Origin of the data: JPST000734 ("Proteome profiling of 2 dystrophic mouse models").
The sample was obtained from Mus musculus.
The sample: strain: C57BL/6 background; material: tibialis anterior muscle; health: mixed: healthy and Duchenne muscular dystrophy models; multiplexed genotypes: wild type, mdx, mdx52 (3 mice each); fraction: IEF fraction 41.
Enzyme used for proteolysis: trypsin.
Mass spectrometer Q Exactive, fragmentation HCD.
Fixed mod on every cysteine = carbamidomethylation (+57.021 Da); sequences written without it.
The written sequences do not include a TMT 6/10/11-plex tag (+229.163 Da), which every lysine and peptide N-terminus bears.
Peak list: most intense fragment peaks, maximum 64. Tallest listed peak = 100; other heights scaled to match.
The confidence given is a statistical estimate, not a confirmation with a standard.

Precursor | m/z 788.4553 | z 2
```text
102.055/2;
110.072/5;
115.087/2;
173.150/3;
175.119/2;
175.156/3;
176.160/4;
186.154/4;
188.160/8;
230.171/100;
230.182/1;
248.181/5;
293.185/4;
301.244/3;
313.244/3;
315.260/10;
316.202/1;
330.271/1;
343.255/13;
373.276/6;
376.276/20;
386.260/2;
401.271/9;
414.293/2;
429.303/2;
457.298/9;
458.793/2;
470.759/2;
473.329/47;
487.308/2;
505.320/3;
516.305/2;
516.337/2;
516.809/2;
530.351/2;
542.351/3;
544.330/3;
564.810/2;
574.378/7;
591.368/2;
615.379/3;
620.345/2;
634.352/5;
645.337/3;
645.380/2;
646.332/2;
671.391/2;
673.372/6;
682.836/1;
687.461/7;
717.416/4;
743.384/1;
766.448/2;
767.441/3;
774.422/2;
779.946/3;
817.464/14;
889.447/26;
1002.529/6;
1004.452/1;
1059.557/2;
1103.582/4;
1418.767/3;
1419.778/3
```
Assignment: LNSETDITPK - almost certain
PTMs: only the fixed ones | Matched intensity: 66% | Bond coverage: 9 of 9 | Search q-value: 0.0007 | Source protein: Myoferlin (Myof, Q69ZN7) | Protein positions: 1225-1234 | Organism: Mus musculus
Annotation: 376.276 (y1); 473.329 (y2); 574.378 (y3); 687.461 (y4); 343.255 (b1); 457.298 (b2); 544.330 (b3); 673.372 (b4); 774.422 (b5); 889.447 (b6); 1002.529 (b7); 1103.582 (b8); 315.260 (a1); 429.303 (a2); 516.337 (a3); 645.380 (a4); 779.946 (precursor-NH3++); 102.055 (immonium E); 230.171 (intact tag)